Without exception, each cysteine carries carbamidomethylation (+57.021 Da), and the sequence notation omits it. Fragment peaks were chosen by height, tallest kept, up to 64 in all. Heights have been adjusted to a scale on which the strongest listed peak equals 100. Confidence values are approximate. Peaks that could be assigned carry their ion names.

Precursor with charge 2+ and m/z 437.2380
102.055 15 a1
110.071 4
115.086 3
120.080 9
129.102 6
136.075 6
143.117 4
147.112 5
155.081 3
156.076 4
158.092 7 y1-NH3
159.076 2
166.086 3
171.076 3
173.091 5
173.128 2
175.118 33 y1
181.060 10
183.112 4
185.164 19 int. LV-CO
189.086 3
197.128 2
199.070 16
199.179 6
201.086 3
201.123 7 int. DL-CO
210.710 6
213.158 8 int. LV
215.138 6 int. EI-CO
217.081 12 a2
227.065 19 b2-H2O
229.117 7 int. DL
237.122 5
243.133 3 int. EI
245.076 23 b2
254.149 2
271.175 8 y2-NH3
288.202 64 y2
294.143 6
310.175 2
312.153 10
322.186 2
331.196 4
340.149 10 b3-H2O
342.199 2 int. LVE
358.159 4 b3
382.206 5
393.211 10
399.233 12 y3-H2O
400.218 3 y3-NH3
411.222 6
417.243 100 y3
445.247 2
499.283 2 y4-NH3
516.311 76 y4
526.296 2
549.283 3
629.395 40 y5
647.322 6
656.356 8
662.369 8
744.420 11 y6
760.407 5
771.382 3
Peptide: EDLVEIR (firm, 99%)
Precursor error: +1.3 ppm
Share of listed intensity explained: 71%
Backbone bonds with an ion: 6 of 6

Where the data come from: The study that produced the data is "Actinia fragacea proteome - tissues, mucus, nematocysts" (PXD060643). In terms of species, the sample is from Actinia fragacea. Sample details: extract: SDT buffer protein extract, trypsin digest. Protein cleavage by trypsin. Source instrument: Q Exactive HF.